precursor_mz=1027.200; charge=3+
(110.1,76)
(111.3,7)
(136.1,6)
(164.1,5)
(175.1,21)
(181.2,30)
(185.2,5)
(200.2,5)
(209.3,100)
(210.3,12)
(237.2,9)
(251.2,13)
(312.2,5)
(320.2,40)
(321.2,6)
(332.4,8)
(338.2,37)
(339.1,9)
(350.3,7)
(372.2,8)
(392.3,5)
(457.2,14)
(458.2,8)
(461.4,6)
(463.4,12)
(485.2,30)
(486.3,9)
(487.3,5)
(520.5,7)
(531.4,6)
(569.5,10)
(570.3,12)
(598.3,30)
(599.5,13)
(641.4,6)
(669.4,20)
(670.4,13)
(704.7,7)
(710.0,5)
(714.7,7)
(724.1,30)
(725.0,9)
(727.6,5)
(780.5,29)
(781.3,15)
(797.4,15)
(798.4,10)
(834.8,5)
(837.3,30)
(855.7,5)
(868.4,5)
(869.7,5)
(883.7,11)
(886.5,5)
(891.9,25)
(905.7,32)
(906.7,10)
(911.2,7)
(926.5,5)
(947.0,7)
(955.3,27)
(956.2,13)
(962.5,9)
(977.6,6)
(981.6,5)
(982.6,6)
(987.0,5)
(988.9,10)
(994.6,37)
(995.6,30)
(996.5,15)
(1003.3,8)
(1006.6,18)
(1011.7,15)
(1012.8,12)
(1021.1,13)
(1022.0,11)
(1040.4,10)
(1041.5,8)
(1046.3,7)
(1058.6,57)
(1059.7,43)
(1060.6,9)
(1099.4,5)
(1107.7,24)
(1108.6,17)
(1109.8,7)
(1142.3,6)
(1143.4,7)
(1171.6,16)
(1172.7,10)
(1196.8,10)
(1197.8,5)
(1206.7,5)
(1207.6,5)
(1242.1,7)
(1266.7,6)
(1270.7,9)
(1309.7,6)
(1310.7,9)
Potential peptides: {"HAEFLAQQDGVIHLLHVLPGSASM[Oxidation]SLHR": "99%"}
PTMs: oxidation on M24
Molecular formula: C136H215N41O39S
Theoretical neutral mass: 3078.5822 Da
Intensity explained: 55%
Neutral mass: 3078.578 Da
Identified fragments:
175.1 y1
312.2 y2
1058.6 y10
1171.6 y11
1270.7 y12
1142.3 y21++
209.3 b2
338.2 b3
485.2 b4
598.3 b5
669.4 b6
797.4 b7
463.4 b8++
1040.4 b9
1309.7 b12
724.1 b13++
780.5 b14++
837.3 b15++
905.7 b16++
955.3 b17++
320.2 b3-H2O
181.2 a2
570.3 a5
1011.7 b18++ or y19-H2O++
110.1 immonium H
486.3 b4 isotope
599.5 b5 isotope
798.4 b7 isotope
1059.7 y10 isotope
1172.7 y11 isotope

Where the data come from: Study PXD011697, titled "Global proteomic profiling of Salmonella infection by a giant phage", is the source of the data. Proteins were subjected to digestion with trypsin. Analysis was carried out on Orbitrap Fusion Lumos. Fragment masses are of low resolution, good to about 0.5 m/z.